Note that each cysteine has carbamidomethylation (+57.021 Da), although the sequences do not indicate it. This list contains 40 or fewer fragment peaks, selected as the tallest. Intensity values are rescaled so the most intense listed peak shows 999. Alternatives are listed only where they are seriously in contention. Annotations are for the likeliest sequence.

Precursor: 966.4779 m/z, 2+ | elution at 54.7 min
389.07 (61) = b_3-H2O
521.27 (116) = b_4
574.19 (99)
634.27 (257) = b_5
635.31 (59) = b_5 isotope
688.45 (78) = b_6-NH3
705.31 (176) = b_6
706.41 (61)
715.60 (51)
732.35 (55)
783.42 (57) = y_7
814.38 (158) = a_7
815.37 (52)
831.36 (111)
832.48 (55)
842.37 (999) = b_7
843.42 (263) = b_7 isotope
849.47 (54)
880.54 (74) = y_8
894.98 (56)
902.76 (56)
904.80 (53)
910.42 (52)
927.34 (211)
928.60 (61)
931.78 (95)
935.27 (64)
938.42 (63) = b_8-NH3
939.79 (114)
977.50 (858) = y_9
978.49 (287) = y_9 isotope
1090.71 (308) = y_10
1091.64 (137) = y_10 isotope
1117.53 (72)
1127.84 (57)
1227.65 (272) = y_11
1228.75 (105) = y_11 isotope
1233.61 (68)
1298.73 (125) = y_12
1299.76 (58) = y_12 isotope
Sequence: [Formyl]-SYQNLAHLPPSYESAVK
Estimated confidence: 0.80
Precursor neutral mass: 1930.941 Da

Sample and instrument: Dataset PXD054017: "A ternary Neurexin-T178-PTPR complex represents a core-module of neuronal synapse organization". Species in the dataset: Mus musculus and Rattus norvegicus. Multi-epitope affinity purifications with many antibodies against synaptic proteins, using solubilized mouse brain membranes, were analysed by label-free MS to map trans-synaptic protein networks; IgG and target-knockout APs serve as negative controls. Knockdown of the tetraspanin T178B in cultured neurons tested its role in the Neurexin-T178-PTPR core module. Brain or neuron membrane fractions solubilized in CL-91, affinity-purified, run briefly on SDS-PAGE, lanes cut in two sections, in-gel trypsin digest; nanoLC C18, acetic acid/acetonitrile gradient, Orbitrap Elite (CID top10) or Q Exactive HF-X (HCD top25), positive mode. The sample: material: brain membrane fraction; treatment: affinity purification with anti-RTN4R; method: Orbitrap Elite, CID top10. The digest was prepared with trypsin. The fragment scans are low resolution (about ±0.5 m/z).